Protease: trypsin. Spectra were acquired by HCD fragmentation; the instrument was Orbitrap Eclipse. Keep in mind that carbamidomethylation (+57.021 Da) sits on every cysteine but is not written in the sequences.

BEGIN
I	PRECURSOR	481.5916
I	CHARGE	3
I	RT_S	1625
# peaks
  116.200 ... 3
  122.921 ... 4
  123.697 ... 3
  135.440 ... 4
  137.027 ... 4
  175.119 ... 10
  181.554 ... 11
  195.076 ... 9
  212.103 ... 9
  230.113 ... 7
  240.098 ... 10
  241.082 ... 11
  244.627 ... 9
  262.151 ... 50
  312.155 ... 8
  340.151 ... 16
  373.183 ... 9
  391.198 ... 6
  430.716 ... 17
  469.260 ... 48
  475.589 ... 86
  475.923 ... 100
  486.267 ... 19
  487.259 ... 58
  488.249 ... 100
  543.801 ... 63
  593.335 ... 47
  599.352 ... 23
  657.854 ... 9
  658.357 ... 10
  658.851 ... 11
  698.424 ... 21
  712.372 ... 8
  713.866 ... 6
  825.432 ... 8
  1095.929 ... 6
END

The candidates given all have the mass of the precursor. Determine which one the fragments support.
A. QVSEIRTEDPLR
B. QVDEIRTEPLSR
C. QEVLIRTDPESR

The answer is QEVLIRTDPESR, option C. Matched b and y ions: 2 for A, 3 for B and 10 for C.

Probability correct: 0.99
Identified fragments: {"y1": 175.119, "a2": 230.113, "b2-H2O": 240.098, "b2-NH3": 241.082, "y4++": 244.627, "y2": 262.151, "b3-NH3": 340.151, "y3-H2O": 373.183, "y3": 391.198, "y7++": 430.716, "b8-H2O++": 469.260, "p-H2O+++": 475.589, "p-NH3+++": 475.923, "int. IRTD": 486.267, "y8++": 487.259, "y4": 488.249, "y9++": 543.801, "y10++": 593.335, "y11++": 657.854, "y11++ isotope": 658.357}